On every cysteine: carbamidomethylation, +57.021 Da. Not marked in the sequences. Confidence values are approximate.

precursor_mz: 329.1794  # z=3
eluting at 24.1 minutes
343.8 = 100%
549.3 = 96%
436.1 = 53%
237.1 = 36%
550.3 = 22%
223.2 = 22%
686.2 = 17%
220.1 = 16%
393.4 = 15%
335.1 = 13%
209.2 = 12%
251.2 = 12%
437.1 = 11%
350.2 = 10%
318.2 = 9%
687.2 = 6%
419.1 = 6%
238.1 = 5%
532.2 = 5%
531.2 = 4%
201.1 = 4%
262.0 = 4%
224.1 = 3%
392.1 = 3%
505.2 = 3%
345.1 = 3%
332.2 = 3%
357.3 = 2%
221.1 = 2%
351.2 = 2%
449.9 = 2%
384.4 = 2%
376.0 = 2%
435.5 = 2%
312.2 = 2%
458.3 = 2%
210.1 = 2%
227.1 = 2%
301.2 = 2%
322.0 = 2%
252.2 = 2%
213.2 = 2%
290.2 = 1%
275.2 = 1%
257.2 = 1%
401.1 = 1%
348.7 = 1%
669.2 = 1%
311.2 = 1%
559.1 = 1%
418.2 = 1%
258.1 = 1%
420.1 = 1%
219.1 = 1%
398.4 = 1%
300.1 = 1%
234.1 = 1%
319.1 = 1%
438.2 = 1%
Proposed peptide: SLVHITCR [confident, 99%]
Formula: C41H72N14O12S
Calculated mass: 984.5175 Da
Error: -1.1 ppm
Explained intensity: 58%
Protein: Bifunctional homocysteine S-methyltransferase/5,10-methylenetetrahydrofolate reductase (yitJ, O06745)
Location: 379-386
Stretches of unproven order: C7-R8
Fragment matches: y2 (335.1) | y3 (436.1) | y4 (549.3) | y5 (686.2) | y5++ (343.8) | y6++ (393.4) | y7++ (449.9) | b2 (201.1) | y4-H2O (531.2) | y5 isotope (687.2)

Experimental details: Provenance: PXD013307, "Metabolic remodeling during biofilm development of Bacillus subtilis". The sample was sourced from Bacillus subtilis subsp. subtilis NCIB 3610 = ATCC 6051 = DSM 10. Sample conditions: strain: NCIB 3610; material: pellicle biofilm cells; time: 28 h. Digestion was done with trypsin. Spectra were acquired by HCD fragmentation. The fragment scans are low resolution (about ±0.5 m/z).